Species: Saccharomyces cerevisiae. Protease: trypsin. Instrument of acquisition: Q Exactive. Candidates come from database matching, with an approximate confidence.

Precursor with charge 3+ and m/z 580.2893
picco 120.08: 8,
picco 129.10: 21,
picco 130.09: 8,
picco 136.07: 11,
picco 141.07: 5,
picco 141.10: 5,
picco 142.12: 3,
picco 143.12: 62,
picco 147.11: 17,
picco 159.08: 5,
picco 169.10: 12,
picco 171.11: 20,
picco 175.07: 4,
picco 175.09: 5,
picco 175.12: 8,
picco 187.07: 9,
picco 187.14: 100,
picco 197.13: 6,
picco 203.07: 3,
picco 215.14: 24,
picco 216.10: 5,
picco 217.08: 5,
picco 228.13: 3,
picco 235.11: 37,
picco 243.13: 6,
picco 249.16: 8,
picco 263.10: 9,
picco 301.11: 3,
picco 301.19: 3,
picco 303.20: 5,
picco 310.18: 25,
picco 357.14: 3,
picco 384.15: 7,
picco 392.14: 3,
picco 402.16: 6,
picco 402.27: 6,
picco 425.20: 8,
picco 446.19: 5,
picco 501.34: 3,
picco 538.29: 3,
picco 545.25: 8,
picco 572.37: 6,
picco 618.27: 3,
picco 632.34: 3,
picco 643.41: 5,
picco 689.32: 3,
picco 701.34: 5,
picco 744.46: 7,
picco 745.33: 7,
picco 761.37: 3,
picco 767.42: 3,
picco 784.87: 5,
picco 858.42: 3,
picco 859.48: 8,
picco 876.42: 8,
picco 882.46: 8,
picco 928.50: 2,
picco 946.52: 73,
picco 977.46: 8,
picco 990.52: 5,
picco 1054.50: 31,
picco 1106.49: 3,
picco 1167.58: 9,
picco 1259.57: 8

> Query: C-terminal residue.
K = lysine.

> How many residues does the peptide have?
Its length is 16 residues.

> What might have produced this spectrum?
AVGENTLGDDTKIDYK (almost certain, 99%)

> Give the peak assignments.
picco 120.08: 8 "?",
picco 129.10: 21 "y1-H2O+",
picco 130.09: 8 "y1-NH3+",
picco 136.07: 11 "imm Y",
picco 141.07: 5 "?",
picco 141.10: 5 "?",
picco 142.12: 3 "?",
picco 143.12: 62 "a2+",
picco 147.11: 17 "y1+",
picco 159.08: 5 "?",
picco 169.10: 12 "?",
picco 171.11: 20 "b2+",
picco 175.07: 4 "?",
picco 175.09: 5 "?",
picco 175.12: 8 "?",
picco 187.07: 9 "?",
picco 187.14: 100 "?",
picco 197.13: 6 "?",
picco 203.07: 3 "?",
picco 215.14: 24 "?",
picco 216.10: 5 "?",
picco 217.08: 5 "?",
picco 228.13: 3 "b3+",
picco 235.11: 37 "?",
picco 243.13: 6 "?",
picco 249.16: 8 "?",
picco 263.10: 9 "?",
picco 301.11: 3 "internal GEN",
picco 301.19: 3 "?",
picco 303.20: 5 "?",
picco 310.18: 25 "y2+",
picco 357.14: 3 "?",
picco 384.15: 7 "?",
picco 392.14: 3 "?",
picco 402.16: 6 "internal GENT",
picco 402.27: 6 "?",
picco 425.20: 8 "y3+",
picco 446.19: 5 "?",
picco 501.34: 3 "?",
picco 538.29: 3 "y4+",
picco 545.25: 8 "?",
picco 572.37: 6 "?",
picco 618.27: 3 "?",
picco 632.34: 3 "?",
picco 643.41: 5 "?",
picco 689.32: 3 "?",
picco 701.34: 5 "?",
picco 744.46: 7 "?",
picco 745.33: 7 "?",
picco 761.37: 3 "?",
picco 767.42: 3 "y6+",
picco 784.87: 5 "y14++",
picco 858.42: 3 "?",
picco 859.48: 8 "?",
picco 876.42: 8 "?",
picco 882.46: 8 "y7+",
picco 928.50: 2 "?",
picco 946.52: 73 "?",
picco 977.46: 8 "?",
picco 990.52: 5 "?",
picco 1054.50: 31 "y9+",
picco 1106.49: 3 "?",
picco 1167.58: 9 "y10+",
picco 1259.57: 8 "?"

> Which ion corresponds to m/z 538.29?
The peak at m/z 538.29 is the ion y4+, which here means the last 4 residues (IDYK), charge 1+.

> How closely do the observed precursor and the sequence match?
We calculate m/z 580.2880, so the error is +2.3 ppm.

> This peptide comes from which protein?
Sodium/potassium exporting P-type ATPase 2 (ENA2, Q01896), residues 48 to 63; it is shared, with other genes numbering 1.